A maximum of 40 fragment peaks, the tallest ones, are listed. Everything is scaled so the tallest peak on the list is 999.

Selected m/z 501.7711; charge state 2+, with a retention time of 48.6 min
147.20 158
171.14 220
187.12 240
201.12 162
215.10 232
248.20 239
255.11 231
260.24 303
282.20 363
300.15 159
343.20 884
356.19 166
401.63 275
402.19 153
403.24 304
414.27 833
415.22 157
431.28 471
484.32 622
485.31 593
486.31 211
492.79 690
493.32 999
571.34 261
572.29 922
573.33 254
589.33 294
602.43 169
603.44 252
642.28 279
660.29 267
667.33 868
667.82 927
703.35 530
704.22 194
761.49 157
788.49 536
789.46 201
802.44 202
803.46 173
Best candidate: LSVMSAAPAR [near certain, 99%]
Modified residues: none | Calculated monoisotopic mass: 1001.5328 Da | Precursor error: -5.1 ppm | Intensity explained: 55% | Taxon: Prymnesium parvum | Measured neutral mass: 1001.528 Da | Order not shown by the fragments: L1-S2, P8-R10
Fragment ions:
201.12	b2
282.20	b3-H2O
300.15	b3
343.20	y3
401.63	y8++
403.24	a4
414.27	y4
415.22	y4 isotope
431.28	b4
485.31	y5
486.31	y5 isotope
492.79	precursor-H2O++
571.34	b6-H2O
572.29	y6
573.33	y6 isotope
589.33	b6
642.28	b7-H2O
660.29	b7
703.35	y7
704.22	y7 isotope
802.44	y8

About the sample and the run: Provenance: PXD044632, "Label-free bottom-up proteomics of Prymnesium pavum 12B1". organism=Prymnesium parvum. Conditions of this sample: strain: 12B1; material: lyophilized cell pellet; extract: tryptic peptides (urea/SDS lysate). Protein digestion was performed with trypsin. The instrument in this experiment was Orbitrap Fusion; ions were fragmented by CID. Low-resolution MS/MS; allow 0.5 m/z on fragment masses.